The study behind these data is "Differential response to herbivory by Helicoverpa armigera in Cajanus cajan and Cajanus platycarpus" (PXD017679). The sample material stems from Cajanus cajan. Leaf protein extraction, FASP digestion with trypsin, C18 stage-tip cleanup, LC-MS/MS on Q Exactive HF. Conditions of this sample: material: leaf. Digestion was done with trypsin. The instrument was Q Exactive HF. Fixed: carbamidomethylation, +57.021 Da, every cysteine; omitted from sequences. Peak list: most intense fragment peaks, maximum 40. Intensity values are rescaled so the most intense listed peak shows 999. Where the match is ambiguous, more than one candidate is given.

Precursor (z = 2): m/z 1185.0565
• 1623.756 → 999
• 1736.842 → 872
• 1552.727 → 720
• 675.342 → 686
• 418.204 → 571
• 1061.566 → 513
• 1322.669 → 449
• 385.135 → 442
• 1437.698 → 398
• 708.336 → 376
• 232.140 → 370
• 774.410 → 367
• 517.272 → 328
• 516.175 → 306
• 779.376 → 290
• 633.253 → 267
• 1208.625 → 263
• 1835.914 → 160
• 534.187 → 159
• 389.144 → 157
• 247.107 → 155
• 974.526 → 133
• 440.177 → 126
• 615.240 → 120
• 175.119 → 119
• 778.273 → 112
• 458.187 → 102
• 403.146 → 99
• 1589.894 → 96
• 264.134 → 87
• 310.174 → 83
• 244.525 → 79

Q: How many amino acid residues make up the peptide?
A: It contains 23 residues.

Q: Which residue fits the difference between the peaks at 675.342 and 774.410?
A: The peaks are 99.068 apart, matching valine (V) with residue mass 99.068.

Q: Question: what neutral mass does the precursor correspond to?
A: Neutral mass: 2368.098 Da; formula: (m/z − 1.00728) × 2.

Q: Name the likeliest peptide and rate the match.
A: EASDMVLADDNFSSIVSAVGEGR
ID confidence: probable

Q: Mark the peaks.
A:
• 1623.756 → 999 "y16"
• 1736.842 → 872 "y17"
• 1552.727 → 720 "y15"
• 675.342 → 686 "y7"
• 418.204 → 571 "y4"
• 1061.566 → 513 "y11"
• 1322.669 → 449 "y13"
• 385.135 → 442 "b4-H2O"
• 1437.698 → 398 "y14"
• 708.336 → 376 "unassigned"
• 232.140 → 370 "y2"
• 774.410 → 367 "y8"
• 517.272 → 328 "y5"
• 516.175 → 306 "b5-H2O"
• 779.376 → 290 "unassigned"
• 633.253 → 267 "b6"
• 1208.625 → 263 "y12"
• 1835.914 → 160 "y18"
• 534.187 → 159 "b5"
• 389.144 → 157 "unassigned"
• 247.107 → 155 "unassigned"
• 974.526 → 133 "y10"
• 440.177 → 126 "unassigned"
• 615.240 → 120 "b6-H2O"
• 175.119 → 119 "y1"
• 778.273 → 112 "unassigned"
• 458.187 → 102 "unassigned"
• 403.146 → 99 "b4"
• 1589.894 → 96 "unassigned"
• 264.134 → 87 "unassigned"
• 310.174 → 83 "unassigned"
• 244.525 → 79 "unassigned"

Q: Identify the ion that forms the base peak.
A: That's y16 at m/z 1623.756, in other words the last 16 residues (ADDNFSSIVSAVGEGR), charge 1+.

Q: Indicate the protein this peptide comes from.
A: P-type Ca(2+) transporter (KK1_010053, A0A151TUX7), residues 758 to 780.

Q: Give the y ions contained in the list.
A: y1, y2, y4, y5, y7, y8, y10, y11, y12, y13, y14, y15, y16, y17 and y18.

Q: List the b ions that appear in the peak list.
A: b4, b5 and b6.